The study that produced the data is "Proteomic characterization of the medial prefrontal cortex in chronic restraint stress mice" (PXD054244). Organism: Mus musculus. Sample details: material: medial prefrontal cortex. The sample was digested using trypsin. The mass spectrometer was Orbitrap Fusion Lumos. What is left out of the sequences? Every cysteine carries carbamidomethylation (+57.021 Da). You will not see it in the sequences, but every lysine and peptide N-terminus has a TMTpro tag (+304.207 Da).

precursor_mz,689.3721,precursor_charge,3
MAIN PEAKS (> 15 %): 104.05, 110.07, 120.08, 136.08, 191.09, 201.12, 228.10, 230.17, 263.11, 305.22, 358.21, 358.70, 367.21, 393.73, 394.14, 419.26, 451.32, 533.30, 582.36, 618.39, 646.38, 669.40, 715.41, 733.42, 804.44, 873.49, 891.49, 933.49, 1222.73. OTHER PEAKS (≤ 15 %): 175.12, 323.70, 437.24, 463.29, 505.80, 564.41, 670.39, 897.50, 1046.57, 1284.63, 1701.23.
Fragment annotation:
451.32  y1
582.36  y2
669.40  y3
897.50  y5
419.26  b1
533.30  b2
646.38  b3
733.42  b4
891.49  b6
1284.63  b9
715.41  b4-H2O
873.49  b6-H2O
618.39  a3
201.12  internal-LS
263.11  internal-FD
394.14  internal-MFD
104.05  M immonium
120.08  F immonium
305.22  tag ion
Hits:
- NNLSASMFDLSMK (0.99)
Calculated mass: 2065.0833 Da
Mass error: +5.4 ppm
Backbone bonds with an ion: 10 of 12
From protein: Rab11 family-interacting protein 5 (Rab11fip5, Q8R361)
Position in protein: 171-183
Measured neutral mass: 2065.094 Da